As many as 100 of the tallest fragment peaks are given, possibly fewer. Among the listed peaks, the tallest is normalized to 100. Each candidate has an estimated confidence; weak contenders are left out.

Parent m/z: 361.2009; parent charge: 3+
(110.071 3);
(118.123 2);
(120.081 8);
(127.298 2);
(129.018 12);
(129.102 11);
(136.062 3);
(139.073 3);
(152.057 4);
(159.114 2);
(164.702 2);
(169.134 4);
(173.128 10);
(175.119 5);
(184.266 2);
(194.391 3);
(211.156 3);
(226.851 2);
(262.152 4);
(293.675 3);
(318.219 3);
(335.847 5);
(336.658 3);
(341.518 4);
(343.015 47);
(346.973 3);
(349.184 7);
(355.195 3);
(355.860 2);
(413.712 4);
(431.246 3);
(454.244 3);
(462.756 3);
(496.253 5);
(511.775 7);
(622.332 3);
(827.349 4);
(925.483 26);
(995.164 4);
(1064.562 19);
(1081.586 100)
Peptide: RVSSRFSSR
Chance of being right: 0.90
Other contenders: SSRVRFSSR (0.05)
Modified residues: none
Formula: C44H76N18O14
Intensity explained: 49%
Observed mass: 1080.581 Da
Peak annotations under the best match: 120.081 [b2-NH3++] | 175.119 [y1+] | 262.152 [y2+] | 293.675 [b5++] | 349.184 [y3+] | 355.195 [precursor-H2O+++] | 413.712 [y7++] | 454.244 [b8++] | 496.253 [y4+] | 925.483 [y8+] | 1081.586 [precursor+]

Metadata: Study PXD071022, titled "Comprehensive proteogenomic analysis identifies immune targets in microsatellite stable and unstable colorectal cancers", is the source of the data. Organism of origin: Homo sapiens. No protease step here; the peptides were measured undigested. Spectra were acquired on Orbitrap Ascend.